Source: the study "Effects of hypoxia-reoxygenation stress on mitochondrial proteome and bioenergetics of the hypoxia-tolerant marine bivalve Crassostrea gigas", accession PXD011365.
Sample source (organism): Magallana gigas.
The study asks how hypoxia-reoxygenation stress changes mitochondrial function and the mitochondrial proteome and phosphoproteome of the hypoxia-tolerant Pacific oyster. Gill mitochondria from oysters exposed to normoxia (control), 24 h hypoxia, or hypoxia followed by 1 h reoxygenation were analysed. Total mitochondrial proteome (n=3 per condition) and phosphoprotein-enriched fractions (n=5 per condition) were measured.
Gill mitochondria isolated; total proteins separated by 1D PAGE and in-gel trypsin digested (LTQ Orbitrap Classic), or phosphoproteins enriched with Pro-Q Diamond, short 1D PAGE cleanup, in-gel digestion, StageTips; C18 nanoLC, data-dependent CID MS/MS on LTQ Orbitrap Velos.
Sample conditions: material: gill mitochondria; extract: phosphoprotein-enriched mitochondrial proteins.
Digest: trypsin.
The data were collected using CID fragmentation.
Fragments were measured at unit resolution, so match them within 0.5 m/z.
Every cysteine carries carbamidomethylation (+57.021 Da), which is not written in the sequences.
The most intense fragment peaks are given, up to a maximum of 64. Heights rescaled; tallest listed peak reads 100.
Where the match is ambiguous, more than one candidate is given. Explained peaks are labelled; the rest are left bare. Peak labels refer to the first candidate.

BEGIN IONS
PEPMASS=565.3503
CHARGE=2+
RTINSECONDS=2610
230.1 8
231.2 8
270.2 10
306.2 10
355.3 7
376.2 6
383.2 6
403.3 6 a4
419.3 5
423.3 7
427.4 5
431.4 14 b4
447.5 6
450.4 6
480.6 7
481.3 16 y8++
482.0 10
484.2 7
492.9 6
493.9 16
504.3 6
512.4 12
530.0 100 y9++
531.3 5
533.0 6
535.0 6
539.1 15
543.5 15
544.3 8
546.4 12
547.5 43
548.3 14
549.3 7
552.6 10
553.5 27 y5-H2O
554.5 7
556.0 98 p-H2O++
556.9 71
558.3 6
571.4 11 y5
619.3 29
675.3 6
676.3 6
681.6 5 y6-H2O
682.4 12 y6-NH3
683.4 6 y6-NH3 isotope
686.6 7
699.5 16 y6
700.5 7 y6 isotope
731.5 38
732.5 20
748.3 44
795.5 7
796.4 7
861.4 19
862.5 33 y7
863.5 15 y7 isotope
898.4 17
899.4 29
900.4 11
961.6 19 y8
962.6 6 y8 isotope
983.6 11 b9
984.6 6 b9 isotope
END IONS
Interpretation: APVYKPITLK
Chance of being right: 98%
Calculated mass: 1128.6907 Da
Measured neutral mass: 1128.686 Da
Residues the ladder does not order: P6-L9